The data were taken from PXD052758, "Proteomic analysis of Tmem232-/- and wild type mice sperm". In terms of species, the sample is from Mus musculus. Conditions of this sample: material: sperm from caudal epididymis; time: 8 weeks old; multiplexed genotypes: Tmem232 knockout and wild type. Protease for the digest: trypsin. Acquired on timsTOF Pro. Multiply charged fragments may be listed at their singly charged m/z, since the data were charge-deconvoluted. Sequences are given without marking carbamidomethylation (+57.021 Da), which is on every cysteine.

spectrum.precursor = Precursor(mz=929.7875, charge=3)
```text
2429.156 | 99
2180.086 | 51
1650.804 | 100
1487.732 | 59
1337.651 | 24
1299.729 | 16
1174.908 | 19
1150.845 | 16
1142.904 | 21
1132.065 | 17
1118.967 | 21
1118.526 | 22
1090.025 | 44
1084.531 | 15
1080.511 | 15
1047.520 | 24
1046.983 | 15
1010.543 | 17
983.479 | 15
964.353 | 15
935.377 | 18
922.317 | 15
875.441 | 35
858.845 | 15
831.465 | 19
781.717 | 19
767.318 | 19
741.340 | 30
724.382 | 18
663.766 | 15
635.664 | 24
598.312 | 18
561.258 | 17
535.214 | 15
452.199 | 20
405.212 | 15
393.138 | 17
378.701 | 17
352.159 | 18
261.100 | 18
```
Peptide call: ISSASYSQDVVYLQQQLHAYAMER
Reliability: strong, 90%
PTMs: none; Chemical formula: C122H187N33O40S; Precursor mass error: +2.6 ppm; Explained intensity: 39%; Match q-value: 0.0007; Protein: Thyroid hormone receptor interactor 11 (Trip11, B2RY51); Observed mass: 2786.341 Da; Residues whose order the peaks leave open: S2-A4, S5-Y6, S7-V10, L13-Q15, Q16-R24
Peak labels: 1118.526 -> y9, 1487.732 -> y12, 1650.804 -> y13, 875.441 -> y14++, 1090.025 -> y18++, 2429.156 -> y20, 1337.651 -> y23++, 405.212 -> int YLQ